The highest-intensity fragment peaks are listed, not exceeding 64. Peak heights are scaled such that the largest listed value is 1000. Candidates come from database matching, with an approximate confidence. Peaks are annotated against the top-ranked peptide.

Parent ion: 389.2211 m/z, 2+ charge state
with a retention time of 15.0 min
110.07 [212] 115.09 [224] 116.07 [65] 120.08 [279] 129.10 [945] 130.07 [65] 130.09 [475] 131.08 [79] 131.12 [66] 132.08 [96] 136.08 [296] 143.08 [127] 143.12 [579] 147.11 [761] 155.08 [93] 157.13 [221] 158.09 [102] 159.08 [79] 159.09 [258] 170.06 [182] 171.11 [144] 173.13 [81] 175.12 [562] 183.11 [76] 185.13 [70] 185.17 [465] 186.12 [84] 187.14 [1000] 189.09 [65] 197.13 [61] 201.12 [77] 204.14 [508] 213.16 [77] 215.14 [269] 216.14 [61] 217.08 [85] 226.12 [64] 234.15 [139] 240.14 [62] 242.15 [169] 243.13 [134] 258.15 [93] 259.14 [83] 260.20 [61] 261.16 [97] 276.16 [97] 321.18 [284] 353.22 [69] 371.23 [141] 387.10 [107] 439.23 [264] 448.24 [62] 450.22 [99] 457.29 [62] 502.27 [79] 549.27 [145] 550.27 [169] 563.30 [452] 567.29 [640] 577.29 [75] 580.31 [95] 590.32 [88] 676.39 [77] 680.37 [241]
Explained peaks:
y1	147.11
y2	234.15
y3	321.18
y4	450.22
y5	563.30
y6	676.39
b2	215.14
y1-H2O	129.10
y1-NH3	130.09
y2-H2O	216.14
b2-H2O	197.13
a2	187.14
Rank 1: TLLESSK
Assignment confidence: very strong, 99%
Competing matches: nothing close
Modifications: none
Formula: C33H60N8O13
Matched intensity: 35%
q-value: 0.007
Neutral mass: 776.428 Da

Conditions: Proteins were cut into peptides with trypsin. MS/MS fragmentation: HCD.